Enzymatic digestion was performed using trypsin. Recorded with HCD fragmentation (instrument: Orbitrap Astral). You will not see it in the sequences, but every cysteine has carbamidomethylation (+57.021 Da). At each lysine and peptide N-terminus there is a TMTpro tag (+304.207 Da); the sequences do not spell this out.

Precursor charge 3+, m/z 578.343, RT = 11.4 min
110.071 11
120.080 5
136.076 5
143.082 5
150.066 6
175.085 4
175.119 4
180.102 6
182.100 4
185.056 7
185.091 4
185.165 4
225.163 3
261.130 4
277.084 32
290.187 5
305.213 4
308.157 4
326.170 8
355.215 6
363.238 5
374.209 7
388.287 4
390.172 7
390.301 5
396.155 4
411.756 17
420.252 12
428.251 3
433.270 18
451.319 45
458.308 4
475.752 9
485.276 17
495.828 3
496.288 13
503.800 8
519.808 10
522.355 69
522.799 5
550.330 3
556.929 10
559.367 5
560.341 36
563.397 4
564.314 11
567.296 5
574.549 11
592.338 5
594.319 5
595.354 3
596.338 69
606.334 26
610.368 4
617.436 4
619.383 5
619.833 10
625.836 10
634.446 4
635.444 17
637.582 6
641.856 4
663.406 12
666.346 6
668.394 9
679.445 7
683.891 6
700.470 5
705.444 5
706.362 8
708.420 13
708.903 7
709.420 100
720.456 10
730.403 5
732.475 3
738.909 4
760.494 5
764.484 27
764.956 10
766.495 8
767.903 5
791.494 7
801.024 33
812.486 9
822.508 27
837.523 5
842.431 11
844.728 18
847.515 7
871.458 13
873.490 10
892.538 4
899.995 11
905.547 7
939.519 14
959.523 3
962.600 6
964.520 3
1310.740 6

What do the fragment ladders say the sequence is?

The precursor ion (m/z 578.343, charge 3+) has a neutral mass of 1732.007 Da.

The y ladder begins at 19.018 (water plus a proton) and is read from the C-terminus:
y1 451.319: +432.301 = K(+304.21)
y2 522.355: +71.036 = A
y3 635.444: +113.089 = L/I
y4 764.484: +129.040 = E
From the last y ion to the intact peptide (MH+): 968.53 = a gap, not read here

b ions read from the N-terminal end; the starting point is a proton (1.007):
b? 433.270: +432.263 = a gap that fits Q, or A + G, after taking off the terminal +304.21 (order open)
b? 596.338: +163.068 = Y
b? 709.420: +113.082 = L/I
b? 822.508: +113.088 = L/I

Across the two ladders, b 822.508 to the complement of y 764.484: 147.03 = M(+15.99)

Together the steps give [gap 432.263]YLLM[+15.9949]ELAK, with each open stretch written as its mass. I and L are not distinguished.

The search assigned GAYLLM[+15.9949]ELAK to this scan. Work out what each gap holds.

432.263: [+304.2071]-GA, 432.266 by calculation
Total: 1732.009 Da calculated, 1732.007 Da from the precursor.

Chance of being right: 99%
Fragment annotation: 136.076: Y immonium, 305.213: whole tag, 374.209: internal LLM[+15.9949], 390.172: internal LM[+15.9949]E, 433.270: b2, 451.319: y1, 503.800: y6-H2O 2+, 522.355: y2, 560.341: y7-H2O 2+, 596.338: b3, 635.444: y3, 709.420: b4, 764.484: y4, 822.508: b5, 847.515: y5-CH4SO, 905.547: b6-CH4SO